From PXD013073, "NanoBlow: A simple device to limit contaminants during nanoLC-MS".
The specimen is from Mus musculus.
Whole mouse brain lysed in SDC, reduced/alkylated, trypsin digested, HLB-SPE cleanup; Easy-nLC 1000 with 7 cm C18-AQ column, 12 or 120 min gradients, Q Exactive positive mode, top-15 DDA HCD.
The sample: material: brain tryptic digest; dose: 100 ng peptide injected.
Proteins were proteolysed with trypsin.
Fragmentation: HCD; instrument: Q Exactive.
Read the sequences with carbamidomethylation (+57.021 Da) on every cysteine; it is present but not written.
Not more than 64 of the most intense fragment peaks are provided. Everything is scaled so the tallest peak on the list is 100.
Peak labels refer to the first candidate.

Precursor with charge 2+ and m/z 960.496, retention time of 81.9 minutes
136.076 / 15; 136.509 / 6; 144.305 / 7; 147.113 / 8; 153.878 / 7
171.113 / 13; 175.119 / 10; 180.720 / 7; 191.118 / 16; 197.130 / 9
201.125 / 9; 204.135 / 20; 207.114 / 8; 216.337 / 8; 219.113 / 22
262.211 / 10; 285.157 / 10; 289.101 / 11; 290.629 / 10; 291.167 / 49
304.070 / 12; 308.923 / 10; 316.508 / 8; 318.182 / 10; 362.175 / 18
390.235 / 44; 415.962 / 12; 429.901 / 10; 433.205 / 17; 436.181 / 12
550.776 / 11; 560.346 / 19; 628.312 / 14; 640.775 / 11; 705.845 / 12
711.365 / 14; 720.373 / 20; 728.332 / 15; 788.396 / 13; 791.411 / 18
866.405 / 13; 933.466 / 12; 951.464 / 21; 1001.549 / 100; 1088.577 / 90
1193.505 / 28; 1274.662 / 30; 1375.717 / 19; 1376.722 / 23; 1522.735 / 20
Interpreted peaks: 147.113: y1 +K, 204.135: y2 +G, 291.167: y3 +S, 390.235: y4 +V, 560.346: y6 +GI, 720.373: y7 +C, 791.411: y8 +A, 1001.549: y10 +PL, 1088.577: y11 +S, 1274.662: y12 +W, 1375.717: y13 +T, 1522.735: y14 +M[Oxidation], 171.113: b2 +IG, 788.396: y15-H2O^2, 628.312: b7-H2O, 285.157: internal-GVGA, 1376.722: y13 iso1
Call: IGVGAM[Oxidation]TWSPLACGIVSGK
Chance of being right: 99%
Modified residues: oxidation on M6 | Elemental formula: C84H138N22O25S2 | Calculated monoisotopic mass: 1918.9645 Da | Share of listed intensity explained: 56% | Cleavages seen: 13 of 18 | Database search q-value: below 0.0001 | Protein's organism: Mus musculus | Order not shown by the fragments: I1-G2, V3-A5, P10-L11, G14-I15